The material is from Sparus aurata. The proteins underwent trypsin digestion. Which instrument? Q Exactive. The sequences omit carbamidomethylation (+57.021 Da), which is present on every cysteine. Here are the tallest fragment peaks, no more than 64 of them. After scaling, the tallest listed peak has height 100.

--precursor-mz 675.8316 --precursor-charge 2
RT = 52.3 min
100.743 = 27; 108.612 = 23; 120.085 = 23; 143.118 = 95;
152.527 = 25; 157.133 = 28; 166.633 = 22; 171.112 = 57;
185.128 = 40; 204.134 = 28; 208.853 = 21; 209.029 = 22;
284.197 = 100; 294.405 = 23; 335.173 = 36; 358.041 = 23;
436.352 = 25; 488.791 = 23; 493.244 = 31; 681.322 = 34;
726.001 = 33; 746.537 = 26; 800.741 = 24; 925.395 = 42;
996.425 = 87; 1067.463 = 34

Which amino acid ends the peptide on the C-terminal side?
K = lysine.

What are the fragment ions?
284.197 b3; 143.118 a2; 996.425 y10; 171.112 b2; 925.395 y9; 185.128 LA internal; 335.173 y3; 681.322 y7; 1067.463 y11; 493.244 y5; 157.133 LA-CO internal; 204.134 y2

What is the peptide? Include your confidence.
GILAADESTGTMGK
Probability: 0.98

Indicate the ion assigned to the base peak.
That's b3 at m/z 284.197, in other words the first 3 residues (GIL), charge 1+.

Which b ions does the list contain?
b2 and b3.